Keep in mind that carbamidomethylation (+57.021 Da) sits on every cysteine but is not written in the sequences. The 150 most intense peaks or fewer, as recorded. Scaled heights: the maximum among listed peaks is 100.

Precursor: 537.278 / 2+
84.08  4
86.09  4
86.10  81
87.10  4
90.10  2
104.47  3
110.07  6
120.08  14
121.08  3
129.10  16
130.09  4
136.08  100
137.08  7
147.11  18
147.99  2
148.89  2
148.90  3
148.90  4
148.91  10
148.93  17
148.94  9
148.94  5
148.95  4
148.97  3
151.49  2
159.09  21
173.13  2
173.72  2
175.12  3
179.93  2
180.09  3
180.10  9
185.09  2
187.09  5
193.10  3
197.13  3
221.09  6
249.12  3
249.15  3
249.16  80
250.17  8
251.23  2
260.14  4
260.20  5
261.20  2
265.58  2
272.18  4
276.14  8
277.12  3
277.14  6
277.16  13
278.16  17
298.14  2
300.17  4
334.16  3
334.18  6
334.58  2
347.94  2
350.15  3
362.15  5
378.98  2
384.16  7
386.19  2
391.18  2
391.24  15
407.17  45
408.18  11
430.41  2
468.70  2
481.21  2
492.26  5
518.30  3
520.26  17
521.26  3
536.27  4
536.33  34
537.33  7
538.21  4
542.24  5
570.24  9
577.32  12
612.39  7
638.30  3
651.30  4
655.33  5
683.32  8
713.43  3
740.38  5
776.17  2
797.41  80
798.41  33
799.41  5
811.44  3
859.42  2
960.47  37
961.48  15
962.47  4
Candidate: LYGYWIMK 0.99
Modifications: none
Explained intensity: 73%
Bond coverage: 7 of 7
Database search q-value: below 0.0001
Source protein: GDP-mannose 4,6-dehydratase (gmd, A0A0H5B1J6)
Location: 167-174
Residues the ladder does not order: none
Peak identities: 84.08: imm K-NH3, 86.10: imm L/I, 87.10: imm L/I isotope, 129.10: y1-H2O, 130.09: y1-NH3, 136.08: imm Y, 137.08: imm Y isotope, 147.11: y1, 159.09: imm W, 193.10: YG-CO internal, 221.09: YG internal, 249.16: a2, 250.17: a2 isotope, 260.14: y2-H2O, 272.18: WI-CO internal, 277.16: b2, 278.16: y2, 300.17: WI internal, 334.18: b3, 350.15: YW internal, 384.16: YGY internal, 391.24: y3, 407.17: GYW internal, 408.18: GYW internal isotope, 520.26: GYWI internal, 521.26: GYWI internal isotope, 570.24: YGYW internal, 577.32: y4, 655.33: a5, 683.32: b5, 740.38: y5, 797.41: y6, 798.41: y6 isotope, 799.41: y6 2nd isotope, 960.47: y7, 961.48: y7 isotope, 962.47: y7 2nd isotope

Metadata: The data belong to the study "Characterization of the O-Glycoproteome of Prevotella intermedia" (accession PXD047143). Material from Prevotella intermedia ATCC 25611 = DSM 20706 was analysed. Cleaved with trypsin. The data come from Orbitrap Fusion Lumos.